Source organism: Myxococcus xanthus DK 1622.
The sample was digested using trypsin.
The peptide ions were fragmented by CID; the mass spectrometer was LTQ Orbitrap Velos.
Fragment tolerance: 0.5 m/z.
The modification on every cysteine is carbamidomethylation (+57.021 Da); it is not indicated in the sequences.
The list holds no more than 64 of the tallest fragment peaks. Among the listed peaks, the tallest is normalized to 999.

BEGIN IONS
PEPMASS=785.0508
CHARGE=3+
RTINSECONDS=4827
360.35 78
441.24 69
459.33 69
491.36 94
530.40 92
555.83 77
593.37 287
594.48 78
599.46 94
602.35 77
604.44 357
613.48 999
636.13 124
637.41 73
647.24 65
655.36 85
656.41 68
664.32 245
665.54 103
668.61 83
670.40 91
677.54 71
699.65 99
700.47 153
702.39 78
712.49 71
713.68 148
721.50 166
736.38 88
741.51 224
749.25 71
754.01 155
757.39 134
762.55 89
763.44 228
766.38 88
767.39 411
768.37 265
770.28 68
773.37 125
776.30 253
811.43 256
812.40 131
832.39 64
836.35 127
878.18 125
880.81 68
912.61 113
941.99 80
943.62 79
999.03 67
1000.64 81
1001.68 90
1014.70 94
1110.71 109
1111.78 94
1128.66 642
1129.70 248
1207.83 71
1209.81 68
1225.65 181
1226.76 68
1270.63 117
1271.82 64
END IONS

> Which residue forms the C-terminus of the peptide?
K (lysine).

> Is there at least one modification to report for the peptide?
No, none to report.

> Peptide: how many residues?
Length: 21 residues.

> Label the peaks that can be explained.
593.37  y5
594.48  y5+i
599.46  b5
604.44  b11-H2O^2 or y11-H2O^2
613.48  y11^2 or b11^2
664.32  y6
677.54  y12^2
700.47  b6
712.49  b13-H2O^2
721.50  b13^2
811.43  y7
812.40  y7+i
878.18  y16^2
912.61  y8
941.99  y17^2
943.62  b8
1000.64  b9
1128.66  b10 or y10
1225.65  y11 or b11

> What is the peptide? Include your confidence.
LLLMQTQDGQPDTTFAPEGYK (prob. 0.99)

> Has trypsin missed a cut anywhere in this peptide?
There are none.